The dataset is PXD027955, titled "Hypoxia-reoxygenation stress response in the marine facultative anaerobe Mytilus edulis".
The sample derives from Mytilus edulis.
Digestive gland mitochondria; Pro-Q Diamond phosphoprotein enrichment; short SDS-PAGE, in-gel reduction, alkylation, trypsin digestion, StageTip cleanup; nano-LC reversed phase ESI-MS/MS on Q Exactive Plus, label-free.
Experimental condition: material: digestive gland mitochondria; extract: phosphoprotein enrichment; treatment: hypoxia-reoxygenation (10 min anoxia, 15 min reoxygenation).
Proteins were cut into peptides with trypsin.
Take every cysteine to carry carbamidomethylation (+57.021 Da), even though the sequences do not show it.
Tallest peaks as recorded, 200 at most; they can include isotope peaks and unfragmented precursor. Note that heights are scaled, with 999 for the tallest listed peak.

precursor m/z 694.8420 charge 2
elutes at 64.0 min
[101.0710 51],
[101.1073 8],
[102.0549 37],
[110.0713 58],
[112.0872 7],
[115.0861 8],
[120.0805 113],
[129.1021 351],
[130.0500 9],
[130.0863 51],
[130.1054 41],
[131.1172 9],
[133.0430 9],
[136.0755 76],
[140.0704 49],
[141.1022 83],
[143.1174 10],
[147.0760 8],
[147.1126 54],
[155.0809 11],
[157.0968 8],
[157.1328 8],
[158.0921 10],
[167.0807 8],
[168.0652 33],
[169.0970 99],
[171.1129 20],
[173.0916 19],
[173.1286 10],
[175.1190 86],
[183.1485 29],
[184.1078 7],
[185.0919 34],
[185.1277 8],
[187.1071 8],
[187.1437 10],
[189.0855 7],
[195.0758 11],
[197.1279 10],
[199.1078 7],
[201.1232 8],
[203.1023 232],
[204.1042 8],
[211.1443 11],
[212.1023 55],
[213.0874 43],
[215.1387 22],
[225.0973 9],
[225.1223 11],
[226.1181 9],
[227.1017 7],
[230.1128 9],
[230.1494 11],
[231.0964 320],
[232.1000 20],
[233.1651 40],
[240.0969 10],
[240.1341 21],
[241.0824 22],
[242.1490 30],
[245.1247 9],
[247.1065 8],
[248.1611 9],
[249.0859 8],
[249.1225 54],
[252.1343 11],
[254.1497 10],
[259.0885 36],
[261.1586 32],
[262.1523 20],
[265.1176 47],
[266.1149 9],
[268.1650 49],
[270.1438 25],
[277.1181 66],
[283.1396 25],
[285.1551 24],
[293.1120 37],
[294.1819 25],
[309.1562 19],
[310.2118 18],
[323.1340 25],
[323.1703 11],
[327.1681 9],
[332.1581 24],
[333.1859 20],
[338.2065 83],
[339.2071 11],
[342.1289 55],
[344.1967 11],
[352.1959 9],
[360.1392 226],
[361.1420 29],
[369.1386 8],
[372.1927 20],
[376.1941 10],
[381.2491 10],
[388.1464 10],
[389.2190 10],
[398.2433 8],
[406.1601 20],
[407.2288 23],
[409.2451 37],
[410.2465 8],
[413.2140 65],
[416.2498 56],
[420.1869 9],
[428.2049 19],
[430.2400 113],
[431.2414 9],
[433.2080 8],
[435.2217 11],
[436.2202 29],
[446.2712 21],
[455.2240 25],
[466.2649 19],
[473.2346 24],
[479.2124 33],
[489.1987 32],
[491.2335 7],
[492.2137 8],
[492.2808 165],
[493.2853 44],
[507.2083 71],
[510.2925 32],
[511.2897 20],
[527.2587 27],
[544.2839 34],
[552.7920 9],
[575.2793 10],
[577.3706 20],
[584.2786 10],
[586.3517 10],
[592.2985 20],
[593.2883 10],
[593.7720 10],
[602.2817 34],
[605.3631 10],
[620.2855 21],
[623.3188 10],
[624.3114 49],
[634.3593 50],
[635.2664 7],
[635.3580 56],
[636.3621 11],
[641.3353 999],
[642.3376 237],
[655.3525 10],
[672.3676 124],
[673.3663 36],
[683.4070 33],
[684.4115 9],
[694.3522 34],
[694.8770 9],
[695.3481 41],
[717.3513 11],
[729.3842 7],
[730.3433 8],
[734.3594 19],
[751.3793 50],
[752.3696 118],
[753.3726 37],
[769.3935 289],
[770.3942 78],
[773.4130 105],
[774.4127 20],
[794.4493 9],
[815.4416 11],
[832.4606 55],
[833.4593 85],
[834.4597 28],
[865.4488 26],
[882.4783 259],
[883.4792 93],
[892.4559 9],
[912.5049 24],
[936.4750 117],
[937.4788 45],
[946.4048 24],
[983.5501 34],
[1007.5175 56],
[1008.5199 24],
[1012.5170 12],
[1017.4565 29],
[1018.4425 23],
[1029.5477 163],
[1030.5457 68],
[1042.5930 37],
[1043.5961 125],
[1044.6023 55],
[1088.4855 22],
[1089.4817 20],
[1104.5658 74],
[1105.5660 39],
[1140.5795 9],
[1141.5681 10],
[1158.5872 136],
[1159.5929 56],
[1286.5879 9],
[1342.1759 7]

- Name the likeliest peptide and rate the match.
  TEEFLQPNPASR (99%)

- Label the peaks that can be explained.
  - y1, 175.1190
- y2, 262.1523
- y3, 333.1859
- y4, 430.2400
- y5, 544.2839
- y6, 641.3353
- y7, 769.3935
- y8, 882.4783
- y9, 1029.5477
- y10, 1158.5872
- b2, 231.0964
- b3, 360.1392
- b4, 507.2083
- b5, 620.2855
- y1-NH3, 158.0921
- y2-NH3, 245.1247
- y4-NH3, 413.2140
- y5-NH3, 527.2587
- y6-H2O, 623.3188
- y6-NH3, 624.3114
- y7-H2O, 751.3793
- y7-NH3, 752.3696
- y7-H2O++, 376.1941
- y8-NH3, 865.4488
- y9-NH3, 1012.5170
- y10-H2O, 1140.5795
- y10-NH3, 1141.5681
- b2-H2O, 213.0874
- b3-H2O, 342.1289
- b4-H2O, 489.1987
- b5-H2O, 602.2817
- b6-H2O, 730.3433
- a2, 203.1023
- a4, 479.2124
- a5, 592.2985
- internal PA-CO, 141.1022
- internal PA, 169.0970
- internal PN-CO, 184.1078
- internal PN, 212.1023
- internal QP, 226.1181
- internal FL-CO, 233.1651
- internal LQ, 242.1490
- internal EF-CO, 249.1225
- internal FL, 261.1586
- internal EF, 277.1181
- internal NPA, 283.1396
- internal PNP, 309.1562
- internal EEF-H2O, 388.1464
- internal FLQ, 389.2190
- internal EEF, 406.1601
- imm(Q), 101.0710
- imm(E), 102.0549
- imm(R-NH3), 112.0872
- imm(F), 120.0805
- a2 M+1, 204.1042
- b2 M+1, 232.1000
- b3 M+1, 361.1420
- y4 M+1, 431.2414
- y6 M+1, 642.3376
- y7-NH3 M+1, 753.3726
- y7 M+1, 770.3942
- y8 M+1, 883.4792
- y9 M+1, 1030.5457
- y10 M+1, 1159.5929

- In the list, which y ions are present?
  y1, y2, y3, y4, y5, y6, y7, y8, y9 and y10.

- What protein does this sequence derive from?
  SH3GL (MEDL_37061, A0A8S3STT7), residues 54 to 65 (not unique: other genes encoding it, 1).

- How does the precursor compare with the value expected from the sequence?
  Theory gives m/z 694.8439; the error is then -2.7 ppm.

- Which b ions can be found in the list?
  b2, b3, b4 and b5.